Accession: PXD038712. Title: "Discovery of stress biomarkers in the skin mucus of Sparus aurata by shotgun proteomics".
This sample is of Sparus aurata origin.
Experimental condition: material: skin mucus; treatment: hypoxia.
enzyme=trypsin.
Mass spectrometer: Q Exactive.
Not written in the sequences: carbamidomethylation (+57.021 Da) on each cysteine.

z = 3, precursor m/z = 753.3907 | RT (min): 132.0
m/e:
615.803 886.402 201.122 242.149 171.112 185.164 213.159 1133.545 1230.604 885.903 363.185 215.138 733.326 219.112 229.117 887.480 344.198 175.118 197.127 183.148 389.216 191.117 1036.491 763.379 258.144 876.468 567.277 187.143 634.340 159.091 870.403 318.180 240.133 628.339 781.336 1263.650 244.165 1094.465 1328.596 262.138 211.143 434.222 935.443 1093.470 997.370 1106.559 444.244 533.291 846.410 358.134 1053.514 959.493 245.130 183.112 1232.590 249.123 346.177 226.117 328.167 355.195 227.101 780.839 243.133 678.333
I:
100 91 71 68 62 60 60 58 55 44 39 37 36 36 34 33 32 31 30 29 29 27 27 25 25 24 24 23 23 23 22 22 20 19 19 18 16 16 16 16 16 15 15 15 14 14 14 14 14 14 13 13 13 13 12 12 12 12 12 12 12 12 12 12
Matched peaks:
- 262.138: y2 +DK
- 363.185: y3 +T
- 533.291: y5 +GI
- 634.340: y6 +T
- 763.379: y7 +E
- 876.468: y8 +L
- 1036.491: y9 +C
- 1133.545: y10 +P
- 567.277: y10(2+)
- 1230.604: y11 +P
- 615.803: y11(2+)
- 213.159: b2 +VL
- 344.198: b3 +M
- 258.144: y5-H2O(2+)
- 1328.596: y12-NH3
- 185.164: a2
- 328.167: MLT-H2O internal
- 346.177: MLT internal
- 358.134: QND internal
Likeliest peptide: VLMLTLQNDPPCLETGITDK
Certainty: 0.90
Mods: only the fixed ones
Chemical formula: C97H164N24O33S2
Precursor mass error: +7.5 ppm
Explained intensity: 36%
Bonds covered: 11 of 19
From protein: non-specific serine/threonine protein kinase (oxsr1, A0A671YA20)
Residues whose order the peaks leave open: V1-L2, L4-D9, G16-I17, D19-K20